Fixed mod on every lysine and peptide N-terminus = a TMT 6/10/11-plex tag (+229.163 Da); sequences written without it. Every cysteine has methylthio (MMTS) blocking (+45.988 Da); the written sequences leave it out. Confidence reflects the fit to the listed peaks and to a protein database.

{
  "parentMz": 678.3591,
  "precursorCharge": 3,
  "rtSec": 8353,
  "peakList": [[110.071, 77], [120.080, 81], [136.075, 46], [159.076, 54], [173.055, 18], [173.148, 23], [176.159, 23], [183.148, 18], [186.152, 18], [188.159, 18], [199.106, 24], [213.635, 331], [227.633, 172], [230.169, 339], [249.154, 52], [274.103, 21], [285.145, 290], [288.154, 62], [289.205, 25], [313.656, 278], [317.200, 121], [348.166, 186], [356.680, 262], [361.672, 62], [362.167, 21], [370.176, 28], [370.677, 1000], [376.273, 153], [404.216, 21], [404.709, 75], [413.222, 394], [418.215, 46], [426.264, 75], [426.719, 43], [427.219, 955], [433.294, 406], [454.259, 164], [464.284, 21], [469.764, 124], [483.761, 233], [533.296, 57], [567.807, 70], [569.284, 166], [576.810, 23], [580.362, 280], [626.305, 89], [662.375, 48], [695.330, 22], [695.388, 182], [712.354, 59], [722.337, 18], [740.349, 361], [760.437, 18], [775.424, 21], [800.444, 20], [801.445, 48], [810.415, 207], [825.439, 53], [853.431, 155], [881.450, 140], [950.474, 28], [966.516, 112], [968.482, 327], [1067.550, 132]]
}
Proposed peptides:
1) SHDGNLLVSADDFGK (confidence 99%)
Mods: only the fixed ones
Formula: C83[13C]8H143N21[15N]2O29
Calculated monoisotopic mass: 2032.0631 Da
Mass error: -3.8 ppm
Intensity explained: 78%
Bonds covered: 14 of 14
Measured neutral mass: 2032.055 Da
Residues the ladder does not order: none
Assignments:
110.07: H immonium
120.08: F immonium
159.08: int SA
173.06: int DG
227.63: b2++
230.17: cleaved tag
274.10: int SAD
285.15: b3++
289.21: a1
313.66: b4++
317.20: b1
361.67: b5-H2O++
362.17: b5-NH3++
370.68: b5++
376.27: y1
418.22: b6-H2O++
426.26: a2
427.22: b6++
433.29: y2
454.26: b2
483.76: b7++
533.30: b8++
567.81: b9-H2O++
569.28: b3
576.81: b9++
580.36: y3
626.31: b4
695.39: y4
712.35: a5
722.34: b5-H2O
740.35: b5
810.42: y5
825.44: a6
853.43: b6
881.45: y6
950.47: y7-H2O
966.52: b7
968.48: y7
1067.55: y8

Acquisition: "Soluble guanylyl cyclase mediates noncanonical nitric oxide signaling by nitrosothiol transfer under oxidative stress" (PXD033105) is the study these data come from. Organisms in this study: Mus musculus and Rattus norvegicus. Digestion: trypsin. The mass spectrometer used for acquisition was Q Exactive HF.